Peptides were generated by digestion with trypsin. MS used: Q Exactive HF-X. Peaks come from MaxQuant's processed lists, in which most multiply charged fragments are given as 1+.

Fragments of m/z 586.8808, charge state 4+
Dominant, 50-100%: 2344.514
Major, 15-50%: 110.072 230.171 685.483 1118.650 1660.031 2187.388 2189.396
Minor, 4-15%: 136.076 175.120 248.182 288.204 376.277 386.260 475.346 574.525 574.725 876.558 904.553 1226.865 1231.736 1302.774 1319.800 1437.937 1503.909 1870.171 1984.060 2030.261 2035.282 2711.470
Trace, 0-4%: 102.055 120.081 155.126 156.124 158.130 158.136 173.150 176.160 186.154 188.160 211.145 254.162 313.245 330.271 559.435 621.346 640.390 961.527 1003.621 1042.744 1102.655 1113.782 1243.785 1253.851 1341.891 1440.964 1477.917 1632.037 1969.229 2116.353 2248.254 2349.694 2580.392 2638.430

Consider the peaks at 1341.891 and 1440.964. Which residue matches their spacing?
Between the peaks lies a gap of 99.073, matching valine (V), for which the residue mass is 99.068.

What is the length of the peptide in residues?
Its length is 13 residues.

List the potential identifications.
[TMT6plex]-K[TMT6plex]TSEVDLAK[TMT6plex]PLVK[TMT6plex]
Confidence: 99%

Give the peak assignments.
y1 376.277 | y2 475.346 | y4 685.483 | y5 1042.744 | y6 1113.782 | y7 1226.865 | y8 1341.891 | y9 1440.964 | b4 904.553 | b5 1003.621 | b6 1118.650 | b7 1231.736 | b8 1302.774 | b9 1660.031 | b11 1870.171 | b12 1969.229 | a1 559.435 | a4 876.558 | a9 1632.037 | precursor 2344.514 | imm E 102.055 | cleaved tag 230.171

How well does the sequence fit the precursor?
With a calculated m/z of 586.8801, the error comes to +1.2 ppm.

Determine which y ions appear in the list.
y1, y2, y4, y5, y6, y7, y8 and y9.